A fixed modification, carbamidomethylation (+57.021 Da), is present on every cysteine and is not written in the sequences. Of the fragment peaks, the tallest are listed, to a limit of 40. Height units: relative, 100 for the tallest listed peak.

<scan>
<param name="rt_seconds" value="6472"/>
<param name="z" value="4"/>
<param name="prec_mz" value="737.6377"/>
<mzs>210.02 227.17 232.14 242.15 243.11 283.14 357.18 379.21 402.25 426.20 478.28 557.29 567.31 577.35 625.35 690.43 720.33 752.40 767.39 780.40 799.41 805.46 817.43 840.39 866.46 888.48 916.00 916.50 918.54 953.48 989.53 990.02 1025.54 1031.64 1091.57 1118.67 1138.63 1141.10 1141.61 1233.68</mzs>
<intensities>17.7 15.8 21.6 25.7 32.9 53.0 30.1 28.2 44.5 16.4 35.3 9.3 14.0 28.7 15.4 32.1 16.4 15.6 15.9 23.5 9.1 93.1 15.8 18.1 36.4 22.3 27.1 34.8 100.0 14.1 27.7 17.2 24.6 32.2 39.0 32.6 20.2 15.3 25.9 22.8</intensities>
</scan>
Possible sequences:
1. YFNQIVGFFVVEDHILHTTQGLVNR picked at isotope +1 | 90%
Modifications: none
Formula: C137H204N36O37
Monoisotopic mass: 2945.5188 Da
Matched intensity: 31%
Cleavages seen: 9 of 24
From protein: Exocyst complex component 6B (EXOC6B, Q9Y2D4)
Protein positions: 343-367
Labelled peaks: 888.48 y8; 1025.54 y9; 1138.63 y10; 752.40 y13^2+; 866.46 y15^2+; 916.00 y16^2+; 989.53 y17^2+; 1091.57 y19^2+; 1141.10 y20^2+; 283.14 a2; 916.50 y16^2+ isotope; 1141.61 y20^2+ isotope

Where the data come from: Sample organism: Homo sapiens. The protease used was trypsin. Which fragmentation method? HCD.